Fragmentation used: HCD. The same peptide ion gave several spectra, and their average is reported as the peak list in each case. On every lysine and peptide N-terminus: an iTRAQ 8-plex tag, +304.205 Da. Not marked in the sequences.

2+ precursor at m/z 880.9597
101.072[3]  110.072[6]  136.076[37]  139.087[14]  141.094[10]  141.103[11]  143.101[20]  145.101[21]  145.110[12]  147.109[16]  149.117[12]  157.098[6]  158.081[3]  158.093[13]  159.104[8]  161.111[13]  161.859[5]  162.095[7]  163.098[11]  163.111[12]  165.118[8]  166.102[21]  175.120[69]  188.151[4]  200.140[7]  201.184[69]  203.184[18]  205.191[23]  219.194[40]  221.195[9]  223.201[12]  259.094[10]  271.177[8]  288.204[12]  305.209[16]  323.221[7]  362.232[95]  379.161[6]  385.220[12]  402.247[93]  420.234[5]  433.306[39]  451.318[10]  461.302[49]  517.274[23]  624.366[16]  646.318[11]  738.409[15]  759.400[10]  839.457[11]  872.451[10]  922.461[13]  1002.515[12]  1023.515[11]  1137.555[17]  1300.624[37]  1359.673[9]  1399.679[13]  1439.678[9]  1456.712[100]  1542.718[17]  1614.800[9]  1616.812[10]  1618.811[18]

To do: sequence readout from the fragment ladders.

The precursor ion (m/z 880.9597, charge 2+) has a neutral mass of 1759.905 Da.

The y-ion series, read from the C-terminus, with a start of 19.018 (water plus a proton):
y1 175.120: +156.102 = R
y2 288.204: +113.084 = L/I
y3 402.247: +114.043 = N
y4 517.274: +115.027 = D
y5 646.318: +129.044 = E
y6 759.400: +113.082 = L/I
y7 922.461: +163.061 = Y
y8 1023.515: +101.054 = T
y9 1137.555: +114.040 = N
y10 1300.624: +163.069 = Y
y11 1399.679: +99.055 = V
Interval from the last y ion to the full peptide (MH+): 361.23 = G with the terminal +304.21

The b series is read from the N-terminus and starts from a proton (1.007):
b1 362.232: +361.225 = G with the terminal +304.21
b2 461.302: +99.070 = V
b3 624.366: +163.064 = Y
b4 738.409: +114.043 = N
b5 839.457: +101.048 = T
b6 1002.515: +163.058 = Y
b? 1359.673: +357.158 = a stretch of undetermined residues
Final b -> MH+ less water: 383.23 = a stretch of undetermined residues

Record: peptide GVYNTYIEDNLR, matched; mass 1759.905 Da, calculated. Caveat: nothing in these steps tells L from I.

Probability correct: 99%
Fragment assignments: 136.076 Y immonium; 158.093 y1-NH3; 175.120 y1; 271.177 y2-NH3; 288.204 y2; 305.209 cleaved tag; 362.232 b1; 379.161 internal-YNT; 385.220 y3-NH3; 402.247 y3; 433.306 a2; 461.302 b2; 517.274 y4; 624.366 b3; 646.318 y5; 738.409 b4; 759.400 y6; 839.457 b5; 872.451 precursor-NH3^2+; 922.461 y7; 1002.515 b6; 1023.515 y8; 1137.555 y9; 1300.624 y10; 1359.673 b9; 1399.679 y11; 1456.712 b10-NH3